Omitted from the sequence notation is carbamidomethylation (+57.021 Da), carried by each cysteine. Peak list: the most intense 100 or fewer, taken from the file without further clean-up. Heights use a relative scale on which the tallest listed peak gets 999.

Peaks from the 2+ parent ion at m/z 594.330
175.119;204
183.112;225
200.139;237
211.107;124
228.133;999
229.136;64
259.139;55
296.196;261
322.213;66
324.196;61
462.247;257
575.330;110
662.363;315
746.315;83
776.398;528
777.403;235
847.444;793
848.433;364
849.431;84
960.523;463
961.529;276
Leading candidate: LNIANSIWTR
Match probability: 0.99
Modified residues: none | Neutral mass: 1186.645 Da | Stretches of unproven order: L1-N2, W8-T9
Fragment annotation: 175.12 [y1]; 200.14 [a2]; 211.11 [b2-NH3]; 228.13 [b2]; 229.14 [b2+i]; 259.14 [y2-NH3]; 324.20 [b3-NH3]; 462.25 [y3]; 575.33 [y4]; 662.36 [y5]; 776.40 [y6]; 777.40 [y6+i]; 847.44 [y7]; 960.52 [y8]; 961.53 [y8+i]

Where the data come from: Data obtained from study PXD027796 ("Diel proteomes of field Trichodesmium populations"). The sample: organism: Trichodesmium; material: colonies of mixed morphology; setting: open ocean surface, subtropical Atlantic; extract: SDS protein extract, tryptic digest. Digestion: trypsin. Instrument used: Q Exactive HF.